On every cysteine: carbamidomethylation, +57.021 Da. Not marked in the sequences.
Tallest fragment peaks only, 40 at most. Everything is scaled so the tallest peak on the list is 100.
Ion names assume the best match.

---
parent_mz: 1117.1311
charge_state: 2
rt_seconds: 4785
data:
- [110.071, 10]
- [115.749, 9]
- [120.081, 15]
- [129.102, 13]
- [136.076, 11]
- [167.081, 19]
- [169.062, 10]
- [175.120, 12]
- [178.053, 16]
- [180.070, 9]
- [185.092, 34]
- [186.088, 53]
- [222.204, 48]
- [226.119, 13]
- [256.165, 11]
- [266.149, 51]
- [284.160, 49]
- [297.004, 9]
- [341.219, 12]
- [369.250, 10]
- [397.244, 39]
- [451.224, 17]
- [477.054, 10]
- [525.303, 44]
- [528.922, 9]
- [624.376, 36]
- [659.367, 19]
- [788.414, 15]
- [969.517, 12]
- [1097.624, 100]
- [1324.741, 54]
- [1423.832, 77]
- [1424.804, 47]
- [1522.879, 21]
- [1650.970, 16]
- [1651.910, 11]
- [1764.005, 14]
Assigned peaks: 659.367 y5 | 788.414 y6 +E | 1097.624 y9 +PIV | 1324.741 y11 +NL | 1423.832 y12 +V | 1522.879 y13 +V | 1764.005 y15 +LQ | 186.088 b2 +GQ | 129.102 y1-18 | 169.062 b2-17 | 451.224 b5-18 | 266.149 internal PSV-18 | 284.160 internal PSV | 341.219 internal VLQ | 397.244 internal PSVL | 525.303 internal PSVLQ | 624.376 internal PSVLQV
Top candidate: GQPSVLQVVNLPIVERPVCK as its M+1 isotope (strong)
Mods: only the fixed ones | Formula: C99H170N28O28S | Monoisotopic mass: 2231.2460 Da | Share of listed intensity explained: 65% | From protein: Prothrombin (F2, P00734) | Species: Homo sapiens | Precursor neutral mass: 2232.248 Da (M+1 peak)

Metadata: Source species: Homo sapiens. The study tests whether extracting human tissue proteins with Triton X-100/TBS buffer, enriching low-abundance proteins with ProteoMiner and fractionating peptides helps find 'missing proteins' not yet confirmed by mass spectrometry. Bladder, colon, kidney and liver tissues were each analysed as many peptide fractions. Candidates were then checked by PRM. Recorded for this sample: material: colon tissue; method: LC-MS/MS, Q Exactive HF. The sample was digested using trypsin. The spectra were recorded with HCD fragmentation.